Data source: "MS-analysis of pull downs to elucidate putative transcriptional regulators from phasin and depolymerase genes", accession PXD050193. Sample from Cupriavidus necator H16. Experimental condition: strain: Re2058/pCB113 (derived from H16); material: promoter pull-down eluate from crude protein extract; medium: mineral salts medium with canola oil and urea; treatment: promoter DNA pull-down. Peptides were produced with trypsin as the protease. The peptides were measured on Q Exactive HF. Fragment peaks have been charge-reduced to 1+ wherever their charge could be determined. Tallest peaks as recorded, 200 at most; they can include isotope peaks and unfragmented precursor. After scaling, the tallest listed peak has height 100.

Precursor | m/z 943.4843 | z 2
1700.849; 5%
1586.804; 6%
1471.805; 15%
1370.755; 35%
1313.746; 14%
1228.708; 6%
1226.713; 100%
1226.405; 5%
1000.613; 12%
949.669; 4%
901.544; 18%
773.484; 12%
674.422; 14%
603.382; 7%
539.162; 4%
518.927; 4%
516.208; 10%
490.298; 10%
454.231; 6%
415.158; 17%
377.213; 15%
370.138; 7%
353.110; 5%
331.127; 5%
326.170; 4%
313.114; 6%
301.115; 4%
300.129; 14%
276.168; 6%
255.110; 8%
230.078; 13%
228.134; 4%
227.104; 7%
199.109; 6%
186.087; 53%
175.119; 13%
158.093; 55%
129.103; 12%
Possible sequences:
1. (cam)-GANDTGSPEVQVALLTTR (0.70)
Observed mass: 1884.954 Da
Fragment annotation:
- a2, 158.093
- y1, 175.119
- b2, 186.087
- int(PE-28), 199.109
- int(PE), 227.104
- int(VQ), 228.134
- int(ND), 230.078
- y2, 276.168
- b3, 300.129
- int(AND), 301.115
- int(NDT-18), 313.114
- int(PEV), 326.170
- int(NDT), 331.127
- y3, 377.213
- b4, 415.158
- int(PEVQ), 454.231
- y4, 490.298
- b5, 516.208
- y5, 603.382
- y6, 674.422
- y7, 773.484
- y8, 901.544
- y9, 1000.613
- y11, 1226.713
- y12, 1313.746
- y13, 1370.755
- y14, 1471.805